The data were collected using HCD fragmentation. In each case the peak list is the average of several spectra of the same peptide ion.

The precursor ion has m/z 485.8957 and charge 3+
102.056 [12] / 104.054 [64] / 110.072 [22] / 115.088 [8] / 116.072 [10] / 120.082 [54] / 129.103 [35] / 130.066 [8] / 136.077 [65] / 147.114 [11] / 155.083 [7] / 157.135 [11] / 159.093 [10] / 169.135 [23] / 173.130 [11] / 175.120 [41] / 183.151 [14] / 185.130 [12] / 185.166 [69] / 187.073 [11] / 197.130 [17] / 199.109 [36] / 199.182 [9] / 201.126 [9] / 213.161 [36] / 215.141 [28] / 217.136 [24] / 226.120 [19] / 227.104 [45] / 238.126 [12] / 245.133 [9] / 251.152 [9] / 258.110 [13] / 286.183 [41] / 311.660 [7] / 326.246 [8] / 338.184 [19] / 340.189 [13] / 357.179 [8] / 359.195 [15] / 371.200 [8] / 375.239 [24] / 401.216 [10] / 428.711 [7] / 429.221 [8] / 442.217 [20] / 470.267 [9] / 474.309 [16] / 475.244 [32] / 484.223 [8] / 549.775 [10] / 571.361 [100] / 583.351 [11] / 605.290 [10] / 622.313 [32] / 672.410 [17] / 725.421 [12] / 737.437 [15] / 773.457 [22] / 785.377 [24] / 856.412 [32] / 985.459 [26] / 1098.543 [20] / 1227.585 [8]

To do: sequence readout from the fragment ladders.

A precursor at m/z 485.8957 with charge 3+ means a neutral mass of 1454.665 Da.

y ions read from the C-terminal end; the starting point is water plus a proton (19.018):
y1 175.120: +156.102 = R
y2 338.184: +163.064 = Y
y3 475.244: +137.060 = H
y4 622.313: +147.069 = F
y5 785.377: +163.064 = Y
y6 856.412: +71.035 = A
y7 985.459: +129.047 = E
y8 1098.543: +113.084 = L/I
y9 1227.585: +129.042 = E
From the last y ion up to MH+: 228.09 = possibly M + P, or N + N

Reading, N- to C-terminus: {228.09}ELEAYFHYR (unresolved stretches are given as masses). L stands for leucine or isoleucine, which have the same mass.

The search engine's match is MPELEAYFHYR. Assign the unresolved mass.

228.09 Da is MP, whose residues add up to 228.093.
Calculated mass 1454.665 Da; observed 1454.665 Da.

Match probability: 99%
Fragment annotation: 102.056 Imm-E, 104.054 Imm-M, 110.072 Imm-H, 120.082 Imm-F, 136.077 Imm-Y, 175.120 y1, 238.126 y3++, 311.660 y4++, 338.184 y2, 340.189 internal-PEL, 428.711 y6++, 442.217 y10+++, 475.244 y3, 484.223 y7-H2O++, 549.775 y8++, 605.290 y4-NH3, 622.313 y4, 785.377 y5, 856.412 y6, 985.459 y7, 1098.543 y8, 1227.585 y9